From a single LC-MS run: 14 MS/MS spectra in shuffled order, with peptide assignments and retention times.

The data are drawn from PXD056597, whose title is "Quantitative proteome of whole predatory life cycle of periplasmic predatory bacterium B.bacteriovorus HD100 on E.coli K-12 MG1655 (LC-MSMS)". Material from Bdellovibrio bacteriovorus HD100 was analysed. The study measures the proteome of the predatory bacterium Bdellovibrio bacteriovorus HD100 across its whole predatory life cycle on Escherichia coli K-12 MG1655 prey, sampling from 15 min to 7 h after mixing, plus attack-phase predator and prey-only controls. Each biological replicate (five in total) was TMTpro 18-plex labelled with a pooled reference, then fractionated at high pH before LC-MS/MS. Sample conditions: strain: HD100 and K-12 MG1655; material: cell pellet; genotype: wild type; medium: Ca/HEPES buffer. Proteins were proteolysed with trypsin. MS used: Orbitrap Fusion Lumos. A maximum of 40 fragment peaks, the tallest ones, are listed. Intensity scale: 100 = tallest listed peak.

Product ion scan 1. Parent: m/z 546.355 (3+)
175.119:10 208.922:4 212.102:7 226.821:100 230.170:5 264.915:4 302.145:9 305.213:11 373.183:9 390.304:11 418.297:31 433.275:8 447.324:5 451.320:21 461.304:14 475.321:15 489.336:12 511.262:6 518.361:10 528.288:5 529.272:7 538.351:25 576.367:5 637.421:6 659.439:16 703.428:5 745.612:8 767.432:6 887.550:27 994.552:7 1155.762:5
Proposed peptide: [+304.2071]-IQLLDLVSK[+304.2071], very strong, 99%
Annotated peaks: 305.213 is whole tag; 390.304 is a1; 418.297 is b1; 451.320 is y1; 518.361 is a2; 538.351 is y2; 637.421 is y3; 659.439 is b3; 887.550 is b5
tR = 88.4 min

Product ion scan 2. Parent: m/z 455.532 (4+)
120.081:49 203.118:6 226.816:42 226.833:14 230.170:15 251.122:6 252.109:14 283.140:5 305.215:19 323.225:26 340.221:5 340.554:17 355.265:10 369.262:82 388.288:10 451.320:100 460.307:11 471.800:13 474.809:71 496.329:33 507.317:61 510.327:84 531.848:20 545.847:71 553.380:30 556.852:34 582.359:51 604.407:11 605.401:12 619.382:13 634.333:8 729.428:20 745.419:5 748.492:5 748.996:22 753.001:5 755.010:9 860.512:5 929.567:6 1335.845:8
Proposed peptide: [+304.2071]-K[+304.2071]PNAAFMK[+304.2071], very strong, 99%
Annotated peaks: 120.081 is imm(F); 283.140 is internal PNA; 305.215 is whole tag; 369.262 is b1++; 451.320 is y1; 474.809 is b3++; 510.327 is b4++; 545.847 is b5++; 582.359 is y2; 619.382 is b6++; 729.428 is y3
tR = 56.7 min

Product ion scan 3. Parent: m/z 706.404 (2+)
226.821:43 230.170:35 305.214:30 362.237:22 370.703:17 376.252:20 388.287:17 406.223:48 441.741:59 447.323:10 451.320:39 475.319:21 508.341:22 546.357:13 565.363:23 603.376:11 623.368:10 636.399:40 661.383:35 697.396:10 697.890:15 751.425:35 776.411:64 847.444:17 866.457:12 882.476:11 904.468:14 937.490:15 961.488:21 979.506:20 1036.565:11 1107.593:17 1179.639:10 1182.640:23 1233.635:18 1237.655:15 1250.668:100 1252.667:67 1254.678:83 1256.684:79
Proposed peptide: [+304.2071]-GLADDANK[+304.2071], very strong, 99%
Annotated peaks: 305.214 is whole tag; 362.237 is b1; 447.323 is a2; 451.320 is y1; 475.319 is b2; 546.357 is b3; 565.363 is y2; 636.399 is y3; 661.383 is b4; 697.396 is parent-H2O++; 697.890 is parent-NH3++; 751.425 is y4; 776.411 is b5; 847.444 is b6; 866.457 is y5; 937.490 is y6; 961.488 is b7
tR = 44.3 min

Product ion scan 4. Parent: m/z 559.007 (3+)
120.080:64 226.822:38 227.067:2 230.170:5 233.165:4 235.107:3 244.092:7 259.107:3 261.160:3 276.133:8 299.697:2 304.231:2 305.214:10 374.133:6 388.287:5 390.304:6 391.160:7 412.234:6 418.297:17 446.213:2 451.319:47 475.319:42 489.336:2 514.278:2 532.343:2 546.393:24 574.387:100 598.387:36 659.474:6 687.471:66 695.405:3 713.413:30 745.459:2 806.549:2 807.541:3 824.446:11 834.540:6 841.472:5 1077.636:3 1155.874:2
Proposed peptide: [+304.2071]-IGVIFQDFK[+304.2071], very strong, 99%
Annotated peaks: 120.080 is imm(F); 233.165 is internal IF-CO; 244.092 is internal QD; 261.160 is internal IF; 276.133 is internal FQ; 299.697 is y2++; 305.214 is whole tag; 390.304 is a1; 391.160 is internal FQD; 412.234 is y4-H2O++; 418.297 is b1; 451.319 is y1; 475.319 is b2; 546.393 is a3; 574.387 is b3; 598.387 is y2; 659.474 is a4; 687.471 is b4; 695.405 is y3-H2O; 713.413 is y3; 806.549 is a5; 824.446 is y4-NH3; 834.540 is b5; 841.472 is y4
tR = 89.0 min

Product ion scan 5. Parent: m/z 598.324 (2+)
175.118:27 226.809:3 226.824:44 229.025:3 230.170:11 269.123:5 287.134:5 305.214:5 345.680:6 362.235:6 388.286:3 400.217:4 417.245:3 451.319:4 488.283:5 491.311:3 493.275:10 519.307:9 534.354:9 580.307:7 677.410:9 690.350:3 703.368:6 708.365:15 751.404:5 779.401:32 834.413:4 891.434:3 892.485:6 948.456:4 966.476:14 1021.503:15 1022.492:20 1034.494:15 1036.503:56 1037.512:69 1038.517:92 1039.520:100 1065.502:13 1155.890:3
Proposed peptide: [+304.2071]-GMSQALER, very strong, 99%
Annotated peaks: 175.118 is y1; 287.134 is y2-NH3; 305.214 is whole tag; 362.235 is b1; 400.217 is y3-NH3; 417.245 is y3; 488.283 is y4; 493.275 is b2; 580.307 is b3; 690.350 is b4-H2O; 703.368 is y6; 708.365 is b4; 751.404 is a5; 779.401 is b5; 834.413 is y7; 892.485 is b6
tR = 43.1 min

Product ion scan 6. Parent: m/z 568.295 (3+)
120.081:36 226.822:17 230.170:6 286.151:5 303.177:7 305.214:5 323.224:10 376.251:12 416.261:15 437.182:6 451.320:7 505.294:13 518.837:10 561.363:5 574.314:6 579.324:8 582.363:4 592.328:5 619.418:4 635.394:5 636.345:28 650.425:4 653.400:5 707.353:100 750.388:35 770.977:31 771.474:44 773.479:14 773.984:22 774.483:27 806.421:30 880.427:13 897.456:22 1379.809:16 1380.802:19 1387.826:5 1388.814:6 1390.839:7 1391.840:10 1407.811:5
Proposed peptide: [+304.2071]-AESDVFNGYIQR, very strong, 99%
Annotated peaks: 120.081 is imm(F); 286.151 is y2-NH3; 303.177 is y2; 305.214 is whole tag; 376.251 is b1; 416.261 is y3; 505.294 is b2; 574.314 is b3-H2O; 579.324 is y4; 592.328 is b3; 636.345 is y5; 707.353 is b4; 750.388 is y6; 806.421 is b5; 880.427 is y7-NH3; 897.456 is y7
tR = 62.4 min

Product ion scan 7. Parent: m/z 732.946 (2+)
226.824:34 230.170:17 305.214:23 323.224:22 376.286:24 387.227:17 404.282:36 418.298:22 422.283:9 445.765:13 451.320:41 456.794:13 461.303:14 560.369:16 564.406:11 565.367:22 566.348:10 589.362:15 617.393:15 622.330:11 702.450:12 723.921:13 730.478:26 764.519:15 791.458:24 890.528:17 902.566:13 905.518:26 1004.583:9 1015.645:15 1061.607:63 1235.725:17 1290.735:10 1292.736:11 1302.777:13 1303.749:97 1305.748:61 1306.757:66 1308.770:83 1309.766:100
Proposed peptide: [+304.2071]-VGVGLISAFAAR, very strong, 99%
Annotated peaks: 305.214 is whole tag; 376.286 is a1; 404.282 is b1; 461.303 is b2; 560.369 is b3; 617.393 is b4; 622.330 is y6; 730.478 is b5; 905.518 is y9; 1004.583 is y10; 1061.607 is y11
Probably co-isolated: [+304.2071]-GNILSLIK[+304.2071], 2+, precursor 733.48. Ions: 451.320 is y1; 564.406 is y2; 589.362 is b3; 702.450 is b4; 764.519 is y4; 902.566 is b6; 1015.645 is b7
tR = 85.6 min

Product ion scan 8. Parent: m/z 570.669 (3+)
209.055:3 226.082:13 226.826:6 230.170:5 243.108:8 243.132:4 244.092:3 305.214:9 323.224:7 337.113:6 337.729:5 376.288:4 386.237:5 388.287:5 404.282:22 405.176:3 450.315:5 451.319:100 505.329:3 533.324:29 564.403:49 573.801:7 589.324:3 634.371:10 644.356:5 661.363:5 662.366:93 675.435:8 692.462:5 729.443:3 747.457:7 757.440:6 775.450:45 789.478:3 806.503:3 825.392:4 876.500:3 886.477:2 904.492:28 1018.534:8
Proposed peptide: [+304.2071]-VEELENQLK[+304.2071], very strong, 99%
Annotated peaks: 226.082 is internal EN-H2O; 243.108 is internal NQ; 243.132 is internal EL; 244.092 is internal EN; 305.214 is whole tag; 376.288 is a1; 404.282 is b1; 451.319 is y1; 505.329 is a2; 533.324 is b2; 564.403 is y2; 634.371 is a3; 644.356 is b3-H2O; 662.366 is b3; 675.435 is y3-NH3; 692.462 is y3; 747.457 is a4; 757.440 is b4-H2O; 775.450 is b4; 789.478 is y4-NH3; 806.503 is y4; 876.500 is a5; 886.477 is b5-H2O; 904.492 is b5; 1018.534 is b6
tR = 68.7 min

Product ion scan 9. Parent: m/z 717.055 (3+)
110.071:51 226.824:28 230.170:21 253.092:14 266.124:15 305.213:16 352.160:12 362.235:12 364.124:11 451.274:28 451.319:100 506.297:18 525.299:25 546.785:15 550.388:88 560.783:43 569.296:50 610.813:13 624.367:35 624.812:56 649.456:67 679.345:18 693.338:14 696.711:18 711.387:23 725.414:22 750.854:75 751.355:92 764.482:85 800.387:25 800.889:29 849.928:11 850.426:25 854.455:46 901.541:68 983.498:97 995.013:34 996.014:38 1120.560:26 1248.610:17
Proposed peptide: [+304.2071]-GYVTEEHQHDVVK[+304.2071], very strong, 99%
Annotated peaks: 110.071 is imm(H); 253.092 is internal HD; 266.124 is internal HQ; 305.213 is whole tag; 352.160 is internal HDV; 362.235 is b1; 451.274 is y5++; 451.319 is y1; 506.297 is y6-H2O++; 525.299 is b2; 550.388 is y2; 560.783 is b7++; 624.367 is b3; 624.812 is b8++; 649.456 is y3; 693.338 is b9++; 725.414 is b4; 750.854 is b10++; 751.355 is b10++ iso1; 764.482 is y4; 800.387 is b11++; 800.889 is b11++ iso1; 849.928 is b12++; 854.455 is b5; 901.541 is y5; 983.498 is b6; 1120.560 is b7; 1248.610 is b8
tR = 41.6 min

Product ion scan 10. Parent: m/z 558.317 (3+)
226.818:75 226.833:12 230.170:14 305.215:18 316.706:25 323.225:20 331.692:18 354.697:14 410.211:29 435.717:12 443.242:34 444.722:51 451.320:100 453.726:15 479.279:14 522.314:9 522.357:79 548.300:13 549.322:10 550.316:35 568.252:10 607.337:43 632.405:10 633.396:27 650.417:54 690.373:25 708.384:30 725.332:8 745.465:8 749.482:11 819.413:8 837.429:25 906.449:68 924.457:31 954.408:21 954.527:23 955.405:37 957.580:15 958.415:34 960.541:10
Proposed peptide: [+304.2071]-SSAGTESVQAK[+304.2071], very strong, 99%
Annotated peaks: 305.215 is whole tag; 451.320 is y1; 479.279 is b2; 522.357 is y2; 550.316 is b3; 607.337 is b4; 632.405 is y3-H2O; 650.417 is y3; 690.373 is b5-H2O; 708.384 is b5; 749.482 is y4; 819.413 is b6-H2O; 837.429 is b6; 906.449 is b7-H2O; 924.457 is b7
tR = 38.0 min

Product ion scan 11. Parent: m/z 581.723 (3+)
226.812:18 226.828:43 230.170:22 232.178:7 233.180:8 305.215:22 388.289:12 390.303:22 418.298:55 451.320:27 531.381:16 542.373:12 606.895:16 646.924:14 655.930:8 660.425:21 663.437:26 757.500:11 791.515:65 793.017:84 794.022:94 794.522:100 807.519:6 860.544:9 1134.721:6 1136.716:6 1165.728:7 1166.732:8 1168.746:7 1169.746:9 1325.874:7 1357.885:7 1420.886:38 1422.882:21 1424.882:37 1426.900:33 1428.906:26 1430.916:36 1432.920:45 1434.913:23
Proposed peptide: [+304.2071]-ILESLK[+304.2071]K[+304.2071], very strong, 98%
Annotated peaks: 305.215 is whole tag; 390.303 is a1; 418.298 is b1; 451.320 is y1; 531.381 is b2; 542.373 is y4++; 606.895 is y5++; 646.924 is b6++; 660.425 is b3; 663.437 is y6++; 860.544 is b5; 1325.874 is y6
tR = 71.2 min

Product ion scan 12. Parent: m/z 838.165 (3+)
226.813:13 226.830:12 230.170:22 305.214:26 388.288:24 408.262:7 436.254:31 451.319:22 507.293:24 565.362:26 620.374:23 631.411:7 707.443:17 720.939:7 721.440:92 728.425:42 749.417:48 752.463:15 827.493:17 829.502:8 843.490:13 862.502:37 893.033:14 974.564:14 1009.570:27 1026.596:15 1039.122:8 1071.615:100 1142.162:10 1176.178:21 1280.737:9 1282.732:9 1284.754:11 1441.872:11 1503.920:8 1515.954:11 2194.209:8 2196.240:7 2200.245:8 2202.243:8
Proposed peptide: [+304.2071]-MALELFK[+304.2071]PFVYNK[+304.2071], very strong, 99%
Annotated peaks: 305.214 is whole tag; 408.262 is a1; 436.254 is b1; 451.319 is y1; 507.293 is b2; 565.362 is y2; 620.374 is b3; 721.440 is b7++; 728.425 is y3; 749.417 is b4; 752.463 is y7++; 827.493 is y4; 862.502 is b5; 893.033 is b10++; 974.564 is y5; 1009.570 is b6; 1039.122 is y12++; 1071.615 is y6; 1441.872 is b7; 1503.920 is y7
tR = 90.0 min

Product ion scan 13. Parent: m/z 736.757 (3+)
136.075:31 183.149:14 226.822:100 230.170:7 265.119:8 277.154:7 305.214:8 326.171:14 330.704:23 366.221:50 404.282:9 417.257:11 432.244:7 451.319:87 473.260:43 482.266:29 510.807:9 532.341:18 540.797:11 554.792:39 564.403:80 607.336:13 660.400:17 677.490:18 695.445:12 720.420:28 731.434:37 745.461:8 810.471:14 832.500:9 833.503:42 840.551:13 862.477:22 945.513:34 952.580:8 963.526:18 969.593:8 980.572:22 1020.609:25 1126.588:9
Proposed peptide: [+304.2071]-VQQAMTYLEYIIK[+304.2071], very strong, 99%
Annotated peaks: 136.075 is imm(Y); 265.119 is internal TY; 277.154 is internal YL; 305.214 is whole tag; 404.282 is b1; 451.319 is y1; 532.341 is b2; 564.403 is y2; 660.400 is b3; 677.490 is y3; 731.434 is b4; 840.551 is y4; 862.477 is b5; 945.513 is b6-H2O; 963.526 is b6; 969.593 is y5; 1126.588 is b7
tR = 95.1 min

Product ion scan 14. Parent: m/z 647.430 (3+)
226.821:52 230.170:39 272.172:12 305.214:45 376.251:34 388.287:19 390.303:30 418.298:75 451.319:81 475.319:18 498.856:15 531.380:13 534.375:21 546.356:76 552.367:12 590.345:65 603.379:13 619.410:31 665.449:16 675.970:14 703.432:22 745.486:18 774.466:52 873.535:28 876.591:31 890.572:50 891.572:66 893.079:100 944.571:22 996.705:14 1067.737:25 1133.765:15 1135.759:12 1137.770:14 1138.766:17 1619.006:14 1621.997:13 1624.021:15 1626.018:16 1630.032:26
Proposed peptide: [+304.2071]-AVDLAVALK[+304.2071]K[+304.2071], very strong, 99%
Annotated peaks: 305.214 is whole tag; 376.251 is b1; 451.319 is y1; 475.319 is b2; 498.856 is y3++; 534.375 is y4++; 590.345 is b3; 675.970 is y7++; 703.432 is b4; 745.486 is b9++; 774.466 is b5; 873.535 is b6; 944.571 is b7; 996.705 is y3; 1067.737 is y4
tR = 75.3 min